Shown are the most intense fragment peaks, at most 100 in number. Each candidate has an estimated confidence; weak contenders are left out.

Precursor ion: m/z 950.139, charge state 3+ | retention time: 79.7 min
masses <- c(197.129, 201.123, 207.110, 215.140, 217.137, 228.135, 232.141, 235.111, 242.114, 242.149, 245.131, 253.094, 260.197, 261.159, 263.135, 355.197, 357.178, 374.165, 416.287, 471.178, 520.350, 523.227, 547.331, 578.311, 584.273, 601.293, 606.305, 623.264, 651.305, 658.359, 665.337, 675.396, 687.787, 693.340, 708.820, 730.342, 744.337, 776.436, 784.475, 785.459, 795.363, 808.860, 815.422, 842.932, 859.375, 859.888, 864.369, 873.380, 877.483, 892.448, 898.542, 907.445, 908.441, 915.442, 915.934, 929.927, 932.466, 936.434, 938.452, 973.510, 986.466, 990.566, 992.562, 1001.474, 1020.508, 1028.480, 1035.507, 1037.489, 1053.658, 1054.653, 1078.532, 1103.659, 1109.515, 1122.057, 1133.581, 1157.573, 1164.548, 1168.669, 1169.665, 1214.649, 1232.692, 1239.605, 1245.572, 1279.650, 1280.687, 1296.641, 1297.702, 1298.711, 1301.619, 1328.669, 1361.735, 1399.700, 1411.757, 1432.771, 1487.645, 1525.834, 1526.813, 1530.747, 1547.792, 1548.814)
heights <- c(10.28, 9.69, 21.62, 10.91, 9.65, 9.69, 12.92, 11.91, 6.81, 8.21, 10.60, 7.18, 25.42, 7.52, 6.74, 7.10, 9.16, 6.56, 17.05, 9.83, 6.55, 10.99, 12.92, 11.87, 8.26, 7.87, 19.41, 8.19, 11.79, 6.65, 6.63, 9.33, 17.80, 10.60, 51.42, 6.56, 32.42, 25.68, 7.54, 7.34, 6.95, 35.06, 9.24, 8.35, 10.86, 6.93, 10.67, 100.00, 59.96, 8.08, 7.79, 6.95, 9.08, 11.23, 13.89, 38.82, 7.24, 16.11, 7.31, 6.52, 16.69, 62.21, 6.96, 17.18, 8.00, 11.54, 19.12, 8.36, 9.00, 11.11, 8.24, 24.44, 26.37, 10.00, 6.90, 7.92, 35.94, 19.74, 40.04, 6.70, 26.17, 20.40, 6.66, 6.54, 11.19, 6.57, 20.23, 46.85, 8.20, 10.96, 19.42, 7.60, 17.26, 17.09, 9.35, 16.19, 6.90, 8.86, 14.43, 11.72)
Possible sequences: {"(-17.03)-QIFPHSGWVEHDAEEILTTQMGVLK": 0.99}
Chemical formula: C129H194N32O39S; Monoisotopic mass: 2847.3902 Da; Share of listed intensity explained: 57%; Backbone bonds with an ion: 18 of 24; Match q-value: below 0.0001; Precursor neutral mass: 2847.395 Da; Order taken from the database: Q1-H5, G7-W8, L24-K25
Fragment matches: a_2 (197.129) | b_2-H2O (207.110) | internal LT (215.140) | internal HD (253.094) | y_2 (260.197) | internal IF (261.159) | y_4 (416.287) | y_5 (547.331) | a_5 (578.311) | b_5 (606.305) | b_11++ (651.305) | y_6-NH3 (658.359) | a_6 (665.337) | y_6 (675.396) | b_6 (693.340) | b_12++ (708.820) | b_13++ (744.337) | y_7 (776.436) | b_14++ (808.860) | y_15++ (842.932) | b_15-H2O++ (864.369) | b_15++ (873.380) | y_8 (877.483) | y_16++ (907.445) | a_8 (908.441) | b_16++ (929.927) | b_8 (936.434) | b_17++ (986.466) | y_9 (990.566) | b_18-NH3++ (1028.480) | b_9 (1035.507) | y_19++ (1078.532) | y_10 (1103.659) | y_20++ (1122.057) | b_10 (1164.548) | y_11 (1232.692) | b_22++ (1245.572) | b_11 (1301.619) | y_12 (1361.735) | y_13 (1432.771) | y_14 (1547.792)

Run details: In terms of species, the sample is from Maribacter sp. MAR_2009_72. Conditions of this sample: strain: MAR_2009_72 (DSM 29384); material: cells; medium: HaHa_100V with 0.3 g/L casamino acids; treatment: galactose; dose: 2 g/L; time: harvest at OD600 0.25. Digest: trypsin. Setup: Q Exactive HF, HCD.